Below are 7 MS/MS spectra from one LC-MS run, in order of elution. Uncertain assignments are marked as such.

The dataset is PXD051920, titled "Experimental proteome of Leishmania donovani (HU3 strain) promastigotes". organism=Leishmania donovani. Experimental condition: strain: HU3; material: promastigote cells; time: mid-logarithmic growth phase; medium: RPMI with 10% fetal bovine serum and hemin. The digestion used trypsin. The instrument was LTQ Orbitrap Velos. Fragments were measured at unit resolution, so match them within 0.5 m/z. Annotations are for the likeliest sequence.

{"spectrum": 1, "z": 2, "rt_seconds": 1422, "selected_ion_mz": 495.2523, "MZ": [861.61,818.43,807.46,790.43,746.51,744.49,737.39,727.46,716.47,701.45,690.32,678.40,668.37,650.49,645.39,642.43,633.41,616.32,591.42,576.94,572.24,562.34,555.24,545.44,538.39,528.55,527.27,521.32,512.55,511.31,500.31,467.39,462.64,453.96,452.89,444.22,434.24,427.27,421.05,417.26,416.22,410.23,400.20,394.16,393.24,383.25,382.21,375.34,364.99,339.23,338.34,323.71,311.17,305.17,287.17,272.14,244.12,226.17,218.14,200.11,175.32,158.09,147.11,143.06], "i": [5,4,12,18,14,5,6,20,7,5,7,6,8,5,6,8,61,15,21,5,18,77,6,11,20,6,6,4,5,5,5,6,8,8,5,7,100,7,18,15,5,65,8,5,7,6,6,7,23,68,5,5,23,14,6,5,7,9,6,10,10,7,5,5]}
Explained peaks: 147.11: y1; 218.14: y2; 305.17: y3; 434.24: y4; 562.34: y5; 633.41: y6; 746.51: y7; 244.12: b2; 200.11: y2-H2O; 287.17: y3-H2O; 416.22: y4-H2O; 417.26: y4-NH3; 616.32: y6-NH3; 364.99: y7-H2O^2+; 226.17: b2-H2O; 339.23: b3-H2O; 410.23: b4-H2O; 538.39: b5-H2O; 668.37: b6-NH3
Peptide matches:
#1 ENLAQESAK (prob. 99%)
Chemical formula: C40H68N12O17
Precursor error: +7.6 ppm
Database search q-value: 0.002

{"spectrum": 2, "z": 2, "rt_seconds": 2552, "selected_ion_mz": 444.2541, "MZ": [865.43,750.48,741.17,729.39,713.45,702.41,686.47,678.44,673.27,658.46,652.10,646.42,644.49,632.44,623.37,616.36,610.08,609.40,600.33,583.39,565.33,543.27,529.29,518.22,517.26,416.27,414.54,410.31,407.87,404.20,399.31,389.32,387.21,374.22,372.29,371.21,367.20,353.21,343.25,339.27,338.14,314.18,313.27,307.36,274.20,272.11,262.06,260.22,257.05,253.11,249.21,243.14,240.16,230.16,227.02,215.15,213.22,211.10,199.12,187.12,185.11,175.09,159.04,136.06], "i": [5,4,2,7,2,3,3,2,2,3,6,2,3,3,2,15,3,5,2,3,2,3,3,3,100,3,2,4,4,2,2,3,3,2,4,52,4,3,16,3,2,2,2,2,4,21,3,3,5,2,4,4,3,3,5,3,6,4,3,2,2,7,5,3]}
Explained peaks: nothing assigned
Peptide matches: unassigned

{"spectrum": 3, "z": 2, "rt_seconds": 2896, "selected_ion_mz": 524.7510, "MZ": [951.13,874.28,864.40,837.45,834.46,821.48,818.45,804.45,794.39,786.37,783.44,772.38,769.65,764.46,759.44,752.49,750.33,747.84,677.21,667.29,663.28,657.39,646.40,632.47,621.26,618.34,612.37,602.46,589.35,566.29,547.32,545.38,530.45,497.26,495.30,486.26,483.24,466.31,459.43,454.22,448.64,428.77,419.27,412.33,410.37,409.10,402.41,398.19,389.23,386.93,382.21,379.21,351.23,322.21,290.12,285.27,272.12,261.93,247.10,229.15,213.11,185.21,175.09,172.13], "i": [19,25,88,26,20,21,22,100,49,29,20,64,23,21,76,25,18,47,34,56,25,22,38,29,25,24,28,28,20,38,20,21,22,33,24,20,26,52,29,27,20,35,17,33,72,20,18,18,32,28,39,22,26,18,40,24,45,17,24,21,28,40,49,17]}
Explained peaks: 175.09: y1; 290.12: y2; 419.27: y3; 566.29: y4; 667.29: y5; 804.45: y6; 459.43: y7^2+; 382.21: b3; 483.24: b4; 759.44: b6; 874.28: b7; 786.37: y6-H2O; 612.37: b5-H2O
Peptide matches:
#1 MIHTFEDR (prob. 99%)
Chemical formula: C45H69N13O14S
Precursor error: +6.4 ppm
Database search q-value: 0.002

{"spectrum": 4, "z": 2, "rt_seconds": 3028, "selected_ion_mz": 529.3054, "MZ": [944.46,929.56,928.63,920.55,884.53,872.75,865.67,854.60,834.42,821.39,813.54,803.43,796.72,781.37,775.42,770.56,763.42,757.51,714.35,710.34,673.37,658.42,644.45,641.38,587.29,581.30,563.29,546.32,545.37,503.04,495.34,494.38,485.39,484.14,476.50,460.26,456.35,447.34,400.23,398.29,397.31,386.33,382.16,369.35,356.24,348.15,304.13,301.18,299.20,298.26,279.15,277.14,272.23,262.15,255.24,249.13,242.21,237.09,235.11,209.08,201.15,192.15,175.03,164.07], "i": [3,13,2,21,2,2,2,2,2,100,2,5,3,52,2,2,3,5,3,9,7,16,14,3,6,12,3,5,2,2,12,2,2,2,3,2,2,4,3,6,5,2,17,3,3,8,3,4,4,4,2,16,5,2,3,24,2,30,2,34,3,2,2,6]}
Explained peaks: 175.03: y1; 304.13: y2; 545.37: y4; 644.45: y5; 757.51: y6; 929.56: y8; 301.18: b3; 641.38: b6; 400.23: y3-NH3; 854.60: y7-H2O; 397.31: b4-NH3; 495.34: b5-H2O
Peptide matches:
#1 KGDIVQLER (prob. 90%)
Chemical formula: C45H80N14O15
Precursor error: +3.3 ppm
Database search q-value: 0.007

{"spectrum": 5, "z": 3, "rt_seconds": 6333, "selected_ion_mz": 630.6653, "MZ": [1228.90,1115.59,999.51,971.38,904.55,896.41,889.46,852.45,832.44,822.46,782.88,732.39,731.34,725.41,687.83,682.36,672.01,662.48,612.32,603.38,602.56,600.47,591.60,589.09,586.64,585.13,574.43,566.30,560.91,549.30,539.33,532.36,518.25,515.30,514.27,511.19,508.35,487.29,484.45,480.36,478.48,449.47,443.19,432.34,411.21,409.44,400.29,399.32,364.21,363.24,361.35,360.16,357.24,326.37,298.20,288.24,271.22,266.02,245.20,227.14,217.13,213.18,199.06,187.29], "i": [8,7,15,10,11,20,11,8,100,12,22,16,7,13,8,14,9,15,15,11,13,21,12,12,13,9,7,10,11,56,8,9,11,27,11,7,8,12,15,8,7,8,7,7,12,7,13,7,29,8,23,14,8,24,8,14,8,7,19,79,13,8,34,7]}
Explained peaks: 549.30: y5; 662.48: y6; 560.91: y10^2+; 782.88: y15^2+; 832.44: y16^2+; 227.14: b2; 326.37: b3; 1228.90: b12; 532.36: y5-NH3; 687.83: y13-H2O^2+; 480.36: b5-H2O; 682.36: b7-NH3; 199.06: a2; 298.20: a3
Peptide matches:
#1 ILVATSNAASHYLTGSER (prob. 90%)
Chemical formula: C81H132N24O28
Precursor error: +5.2 ppm
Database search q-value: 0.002

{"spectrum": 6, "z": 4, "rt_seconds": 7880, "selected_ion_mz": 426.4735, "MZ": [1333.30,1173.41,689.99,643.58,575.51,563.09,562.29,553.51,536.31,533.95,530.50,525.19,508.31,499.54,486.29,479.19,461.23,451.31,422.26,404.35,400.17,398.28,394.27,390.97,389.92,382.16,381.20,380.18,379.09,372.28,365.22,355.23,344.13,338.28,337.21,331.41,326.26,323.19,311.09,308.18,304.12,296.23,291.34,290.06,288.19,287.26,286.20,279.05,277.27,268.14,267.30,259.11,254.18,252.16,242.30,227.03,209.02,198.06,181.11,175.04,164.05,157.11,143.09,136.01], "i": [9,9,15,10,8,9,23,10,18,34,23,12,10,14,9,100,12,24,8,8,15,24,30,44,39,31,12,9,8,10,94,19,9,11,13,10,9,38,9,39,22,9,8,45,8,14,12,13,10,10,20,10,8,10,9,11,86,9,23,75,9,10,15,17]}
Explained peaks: 175.04: y1; 209.02: y3^2+; 259.11: y4^2+; 331.41: y6^2+; 553.51: y11^2+; 164.05: b3^2+; 398.28: b4; 157.11: y1-H2O; 286.20: y2-NH3; 380.18: b4-H2O; 381.20: b4-NH3; 143.09: a2; 422.26: prec-H2O^4+
Peptide matches:
#1 GLRAEAAAAAC[Carbamidomethyl]SGTLQR (prob. 60%)
#2 another sequence or form (prob. 40%)

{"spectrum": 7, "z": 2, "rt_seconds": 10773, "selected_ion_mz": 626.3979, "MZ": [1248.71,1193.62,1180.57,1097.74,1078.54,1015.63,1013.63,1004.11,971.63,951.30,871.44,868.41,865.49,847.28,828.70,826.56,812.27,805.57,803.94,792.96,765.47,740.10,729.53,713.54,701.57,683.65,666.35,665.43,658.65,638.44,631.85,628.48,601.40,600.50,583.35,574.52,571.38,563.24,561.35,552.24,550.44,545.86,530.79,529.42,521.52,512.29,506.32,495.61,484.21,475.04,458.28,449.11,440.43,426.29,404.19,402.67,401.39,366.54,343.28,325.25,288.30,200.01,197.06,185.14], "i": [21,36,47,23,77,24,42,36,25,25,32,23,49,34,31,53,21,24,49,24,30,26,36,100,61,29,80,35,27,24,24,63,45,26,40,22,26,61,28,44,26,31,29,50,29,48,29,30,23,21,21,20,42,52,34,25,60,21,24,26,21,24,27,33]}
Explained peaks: 288.30: y2; 401.39: y3; 529.42: y4; 600.50: y5; 713.54: y6; 826.56: y7; 426.29: b4
Peptide matches:
#1 TPVQLIAQLLR (prob. 90%)
Chemical formula: C57H102N16O15
Precursor error: +8.1 ppm
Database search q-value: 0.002